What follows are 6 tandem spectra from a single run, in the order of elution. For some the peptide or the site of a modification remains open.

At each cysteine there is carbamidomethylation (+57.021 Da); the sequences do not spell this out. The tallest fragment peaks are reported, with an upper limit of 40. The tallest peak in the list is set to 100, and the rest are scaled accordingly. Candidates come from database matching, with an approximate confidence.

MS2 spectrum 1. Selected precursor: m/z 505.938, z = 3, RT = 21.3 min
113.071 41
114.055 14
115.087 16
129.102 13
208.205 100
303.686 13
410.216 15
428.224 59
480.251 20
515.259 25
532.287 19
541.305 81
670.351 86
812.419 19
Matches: no reliable match

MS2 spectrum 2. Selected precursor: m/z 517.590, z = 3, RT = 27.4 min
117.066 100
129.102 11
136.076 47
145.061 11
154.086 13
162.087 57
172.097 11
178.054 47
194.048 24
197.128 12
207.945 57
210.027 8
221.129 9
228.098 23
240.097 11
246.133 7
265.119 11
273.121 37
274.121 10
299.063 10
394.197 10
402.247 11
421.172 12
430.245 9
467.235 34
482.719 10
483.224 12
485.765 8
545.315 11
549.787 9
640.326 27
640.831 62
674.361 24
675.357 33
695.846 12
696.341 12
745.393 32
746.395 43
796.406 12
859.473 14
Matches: unassigned

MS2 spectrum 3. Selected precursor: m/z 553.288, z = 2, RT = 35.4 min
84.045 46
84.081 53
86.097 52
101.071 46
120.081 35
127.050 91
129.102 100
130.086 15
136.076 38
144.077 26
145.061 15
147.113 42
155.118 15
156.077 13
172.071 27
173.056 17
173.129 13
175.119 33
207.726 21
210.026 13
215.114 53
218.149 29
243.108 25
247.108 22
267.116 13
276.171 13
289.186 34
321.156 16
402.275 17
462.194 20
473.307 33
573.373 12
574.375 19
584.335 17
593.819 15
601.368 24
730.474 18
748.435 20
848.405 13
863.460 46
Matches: unidentified

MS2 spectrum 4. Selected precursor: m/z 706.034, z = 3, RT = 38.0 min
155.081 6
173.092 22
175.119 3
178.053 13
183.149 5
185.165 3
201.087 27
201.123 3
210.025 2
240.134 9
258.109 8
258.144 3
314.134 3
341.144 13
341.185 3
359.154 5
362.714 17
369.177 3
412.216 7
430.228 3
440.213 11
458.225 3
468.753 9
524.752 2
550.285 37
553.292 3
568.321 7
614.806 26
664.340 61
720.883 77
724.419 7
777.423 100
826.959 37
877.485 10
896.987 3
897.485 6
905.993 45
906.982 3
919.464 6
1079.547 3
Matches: none found

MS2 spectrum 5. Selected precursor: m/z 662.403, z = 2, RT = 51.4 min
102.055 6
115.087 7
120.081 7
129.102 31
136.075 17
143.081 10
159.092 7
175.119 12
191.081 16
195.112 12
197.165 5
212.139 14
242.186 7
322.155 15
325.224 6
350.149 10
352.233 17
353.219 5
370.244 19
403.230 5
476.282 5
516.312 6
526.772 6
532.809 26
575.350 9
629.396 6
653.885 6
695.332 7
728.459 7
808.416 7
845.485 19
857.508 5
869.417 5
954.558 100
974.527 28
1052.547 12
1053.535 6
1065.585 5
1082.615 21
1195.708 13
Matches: no reliable match

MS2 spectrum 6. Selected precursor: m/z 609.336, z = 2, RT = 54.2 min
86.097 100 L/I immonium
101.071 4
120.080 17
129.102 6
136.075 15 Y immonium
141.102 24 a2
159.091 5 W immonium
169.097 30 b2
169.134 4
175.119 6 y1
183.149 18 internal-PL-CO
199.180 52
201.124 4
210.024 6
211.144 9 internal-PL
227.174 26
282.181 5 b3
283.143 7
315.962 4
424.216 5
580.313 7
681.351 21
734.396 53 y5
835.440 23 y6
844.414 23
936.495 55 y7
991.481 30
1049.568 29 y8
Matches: {"APLTTPIWYR": 0.85}
Elemental formula: C59H88N14O14
Source protein: Pyridoxamine 5'-phosphate oxidase (RAM_01975, A0A9R0NQT2)
Protein positions: 31-40
Another precursor seems to contribute: ILFYTGVNYK (2+, m/z 609.33): 227.174: b2, 424.216: y3, 681.351: y6, 844.414: y7, 991.481: y8

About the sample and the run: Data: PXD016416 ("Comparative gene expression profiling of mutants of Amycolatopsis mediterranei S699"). The sample analysed here came from Amycolatopsis mediterranei S699. Proteome profiling compares wild type Amycolatopsis mediterranei S699 with the mutant DCO#34, which produces 24-desmethylrifamycin B, at 42 h and 96 h of growth to study how rifamycin and its analog are made. A strain that does not produce the analog serves as negative control. Experimental condition: material: cells. Digest: trypsin. Spectrometer: Q Exactive.